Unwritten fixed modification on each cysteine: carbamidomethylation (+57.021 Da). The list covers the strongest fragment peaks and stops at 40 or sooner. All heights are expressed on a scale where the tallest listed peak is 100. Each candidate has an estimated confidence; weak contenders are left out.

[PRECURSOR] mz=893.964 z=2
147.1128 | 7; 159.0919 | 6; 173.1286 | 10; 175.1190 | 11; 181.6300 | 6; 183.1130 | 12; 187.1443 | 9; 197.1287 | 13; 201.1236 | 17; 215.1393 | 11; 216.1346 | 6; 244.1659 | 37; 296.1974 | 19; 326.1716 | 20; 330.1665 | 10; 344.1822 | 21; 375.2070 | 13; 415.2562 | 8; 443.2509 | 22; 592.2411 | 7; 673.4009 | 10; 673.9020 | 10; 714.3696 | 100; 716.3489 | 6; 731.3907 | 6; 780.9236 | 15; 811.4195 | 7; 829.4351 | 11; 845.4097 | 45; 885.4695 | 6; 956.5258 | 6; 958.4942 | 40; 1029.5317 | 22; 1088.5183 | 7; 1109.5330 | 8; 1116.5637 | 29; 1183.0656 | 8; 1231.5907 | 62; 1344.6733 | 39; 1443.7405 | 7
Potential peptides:
1) LTEVIDSALMPQWQR: 0.99
Modifications: none | Molecular formula: C79H127N21O24S | Bonds covered: 10 of 14 | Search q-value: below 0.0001 | Residues whose order the peaks leave open: L1-T2, P11-Q14
Annotation:
159.0919,immonium W
175.1190,y1
187.1443,a2
197.1287,b2-H2O
215.1393,b2
326.1716,b3-H2O
330.1665,internal TEV
344.1822,b3
415.2562,a4
443.2509,b4
714.3696,y5
811.4195,b8-H2O
829.4351,b8
845.4097,y6
958.4942,y7
1029.5317,y8
1116.5637,y9
1231.5907,y10
1344.6733,y11
1443.7405,y12

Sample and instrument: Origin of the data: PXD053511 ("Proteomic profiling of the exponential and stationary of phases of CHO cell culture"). Derived from Cricetulus griseus. Experimental condition: strain: CHO-K1GS (non-antibody producing); material: cell pellet; medium: CD FortiCHO with 4 mM L-glutamine; treatment: cycloheximide before harvest; dose: 100 µg/ml for 5 min; time: 96 h (exponential phase). Proteolytic enzyme: trypsin. The measurements used Orbitrap Eclipse as the mass spectrometer and HCD for fragmentation.